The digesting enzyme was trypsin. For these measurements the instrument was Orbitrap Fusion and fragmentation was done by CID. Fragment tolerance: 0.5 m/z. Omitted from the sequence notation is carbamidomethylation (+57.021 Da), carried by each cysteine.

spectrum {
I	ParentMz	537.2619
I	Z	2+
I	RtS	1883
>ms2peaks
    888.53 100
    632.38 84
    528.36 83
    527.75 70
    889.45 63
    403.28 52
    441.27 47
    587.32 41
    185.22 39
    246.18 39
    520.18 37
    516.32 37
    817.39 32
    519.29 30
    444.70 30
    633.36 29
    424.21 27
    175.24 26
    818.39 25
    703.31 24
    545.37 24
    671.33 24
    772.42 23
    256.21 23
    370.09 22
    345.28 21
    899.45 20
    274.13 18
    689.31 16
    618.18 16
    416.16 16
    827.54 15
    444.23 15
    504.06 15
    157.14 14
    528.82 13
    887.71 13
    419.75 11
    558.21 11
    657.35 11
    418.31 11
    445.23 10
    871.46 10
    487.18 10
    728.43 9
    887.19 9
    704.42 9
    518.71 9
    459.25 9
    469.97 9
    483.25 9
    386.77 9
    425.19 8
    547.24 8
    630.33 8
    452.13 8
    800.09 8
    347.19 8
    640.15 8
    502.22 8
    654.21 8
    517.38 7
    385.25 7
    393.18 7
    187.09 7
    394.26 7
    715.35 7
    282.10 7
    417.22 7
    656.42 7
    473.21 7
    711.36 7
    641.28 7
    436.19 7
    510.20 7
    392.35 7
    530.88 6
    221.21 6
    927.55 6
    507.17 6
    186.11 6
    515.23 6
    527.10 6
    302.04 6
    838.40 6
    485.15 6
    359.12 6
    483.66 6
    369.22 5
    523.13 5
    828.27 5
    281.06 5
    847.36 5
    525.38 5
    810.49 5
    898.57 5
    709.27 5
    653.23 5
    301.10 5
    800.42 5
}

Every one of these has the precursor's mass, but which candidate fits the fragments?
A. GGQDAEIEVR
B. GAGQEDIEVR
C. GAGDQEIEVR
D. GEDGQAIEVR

Candidate D: GEDGQAIEVR. Matched b and y ions stand at 10 for A, 12 for B, 14 for C and 18 for D.

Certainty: secure, 99%
Annotation:
157.14,y1-H2O
175.24,y1
187.09,b2
256.21,y2-H2O
274.13,a3 or y2
302.04,b3
359.12,b4
385.25,y3-H2O
386.77,y7++
403.28,y3
444.23,y8++
459.25,a5
487.18,b5
516.32,y4
517.38,y4 isotope
528.36,precursor-H2O++
558.21,b6
587.32,y5
653.23,b7-H2O
654.21,b7-NH3
671.33,b7
715.35,y6
772.42,y7
800.42,b8
871.46,a9
899.45,b9